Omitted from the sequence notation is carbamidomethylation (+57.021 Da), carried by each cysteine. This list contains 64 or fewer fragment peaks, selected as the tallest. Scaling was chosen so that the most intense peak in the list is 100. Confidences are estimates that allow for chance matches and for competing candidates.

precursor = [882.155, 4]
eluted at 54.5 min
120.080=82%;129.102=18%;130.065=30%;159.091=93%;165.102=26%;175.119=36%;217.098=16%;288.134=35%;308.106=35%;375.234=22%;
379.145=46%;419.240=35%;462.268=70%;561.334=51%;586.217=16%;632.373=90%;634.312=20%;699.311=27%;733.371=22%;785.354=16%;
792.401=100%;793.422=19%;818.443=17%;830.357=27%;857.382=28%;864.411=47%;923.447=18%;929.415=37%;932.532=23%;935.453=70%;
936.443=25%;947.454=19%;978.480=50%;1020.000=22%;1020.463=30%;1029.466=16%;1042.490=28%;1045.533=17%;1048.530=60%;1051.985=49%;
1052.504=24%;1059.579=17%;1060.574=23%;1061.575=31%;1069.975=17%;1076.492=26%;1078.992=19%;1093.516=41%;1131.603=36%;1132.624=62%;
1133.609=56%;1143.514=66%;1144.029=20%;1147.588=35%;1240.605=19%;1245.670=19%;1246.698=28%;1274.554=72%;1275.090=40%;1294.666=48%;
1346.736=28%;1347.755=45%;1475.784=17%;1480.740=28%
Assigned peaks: y1 +R at 175.119; y3 +SI at 375.234; y4 +S at 462.268; y5 +V at 561.334; y6 +A at 632.373; y7 +C at 792.401; y8 +W at 978.480; y9 +D at 1093.516; b5 at 586.217; b6 +I at 699.311; b7 +M at 830.357; b8 +V at 929.415; b9 +L at 1042.490; b15(2+) at 857.382; b19(2+) at 1029.466; b20(2+) +V at 1078.992; b21(2+) +E at 1143.514; b23(2+) +FD at 1274.554; y9-NH3 at 1076.492; b19-H2O(2+) at 1020.463; b20-H2O(2+) at 1069.975; F immonium at 120.080; W immonium at 159.091
Putative IDs:
#1 FDEHGIMVLGCGPYHIGSSVEFDWCAVSSIR: 99%
PTMs: only the fixed ones; Elemental formula: C156H229N41O47S3; Calculated monoisotopic mass: 3524.5952 Da; Matched intensity: 45%; Cleavages seen: 17 of 30; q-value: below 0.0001; Species: Mus musculus; Precursor neutral mass: 3524.591 Da; Order taken from the database: F1-G5, G10-H15, I16-S19, S29-I30
Further peaks fit a co-eluting peptide: FCALNWENQSVFVLAMVDEDKK, 3+, precursor 881.76. Ions: b2 at 308.106; b3 at 379.145; y6 at 733.371; y7 at 864.411; y8 at 935.453; y9 at 1048.530; y11 at 1294.666

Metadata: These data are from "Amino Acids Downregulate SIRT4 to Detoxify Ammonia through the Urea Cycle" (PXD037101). The sample comes from Mus musculus. Sample conditions: material: liver; extract: carbamyl-lysine peptide immunoenrichment. Proteolytic enzyme: trypsin. Peptides were fragmented with HCD and the spectra were recorded on Orbitrap Fusion Lumos.